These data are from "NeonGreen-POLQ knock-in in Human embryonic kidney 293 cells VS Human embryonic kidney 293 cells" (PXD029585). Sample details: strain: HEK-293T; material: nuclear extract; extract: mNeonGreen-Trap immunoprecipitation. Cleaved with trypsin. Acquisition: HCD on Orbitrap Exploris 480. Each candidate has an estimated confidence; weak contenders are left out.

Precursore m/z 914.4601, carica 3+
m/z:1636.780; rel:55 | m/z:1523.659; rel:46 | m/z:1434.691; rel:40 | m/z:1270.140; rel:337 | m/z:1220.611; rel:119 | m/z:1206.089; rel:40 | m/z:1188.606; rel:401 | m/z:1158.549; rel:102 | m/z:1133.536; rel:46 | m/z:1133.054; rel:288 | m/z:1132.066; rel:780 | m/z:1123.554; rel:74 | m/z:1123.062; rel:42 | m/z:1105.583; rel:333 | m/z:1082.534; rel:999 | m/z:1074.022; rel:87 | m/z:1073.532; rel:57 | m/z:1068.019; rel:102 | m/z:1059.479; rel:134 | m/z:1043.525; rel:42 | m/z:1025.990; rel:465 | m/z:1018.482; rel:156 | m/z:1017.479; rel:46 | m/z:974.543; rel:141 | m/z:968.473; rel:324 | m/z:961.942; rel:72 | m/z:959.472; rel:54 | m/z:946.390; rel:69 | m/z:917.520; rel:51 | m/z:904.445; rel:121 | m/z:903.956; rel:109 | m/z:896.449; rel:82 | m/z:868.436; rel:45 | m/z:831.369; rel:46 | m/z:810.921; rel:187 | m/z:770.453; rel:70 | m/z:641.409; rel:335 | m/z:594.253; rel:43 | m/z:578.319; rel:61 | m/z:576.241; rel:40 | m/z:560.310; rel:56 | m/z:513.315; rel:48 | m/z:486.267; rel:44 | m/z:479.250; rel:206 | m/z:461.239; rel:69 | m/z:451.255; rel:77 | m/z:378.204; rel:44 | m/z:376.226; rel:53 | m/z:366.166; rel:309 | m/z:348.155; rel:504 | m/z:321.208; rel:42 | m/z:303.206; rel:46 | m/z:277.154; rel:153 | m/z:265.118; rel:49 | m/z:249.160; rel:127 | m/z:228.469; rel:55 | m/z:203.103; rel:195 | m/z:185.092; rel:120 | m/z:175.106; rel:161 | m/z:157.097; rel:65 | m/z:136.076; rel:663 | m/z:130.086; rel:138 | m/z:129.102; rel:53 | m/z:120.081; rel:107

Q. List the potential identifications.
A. TTYLVLDEADRMLDMGFEPQIRK (high, 99%)

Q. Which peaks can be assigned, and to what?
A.
120.081,F immonium
129.102,y1-H2O+
130.086,y1-NH3+
136.076,Y immonium
175.106,a2+
185.092,b2-H2O+
203.103,b2+
249.160,internal YL-CO
265.118,internal TY
277.154,internal YL
321.208,y5++
348.155,b3-H2O+
366.166,b3+
376.226,internal YLV
378.204,internal TYL
451.255,a4+
461.239,b4-H2O+
479.250,b4+
560.310,b5-H2O+
578.319,b5+
641.409,y5+
770.453,y6+
810.921,y13++
868.436,y14++
903.956,y15++
917.520,y7+
959.472,y16-H2O++
968.473,y16++
974.543,y8+
1017.479,y17-NH3++
1025.990,y17++
1073.532,y18-H2O++
1074.022,y18-NH3++
1082.534,y18++
1105.583,y9+
1123.062,y19-H2O++
1123.554,y19-NH3++
1132.066,y19++
1188.606,y20++
1220.611,y10+
1270.140,y21++
1636.780,b14+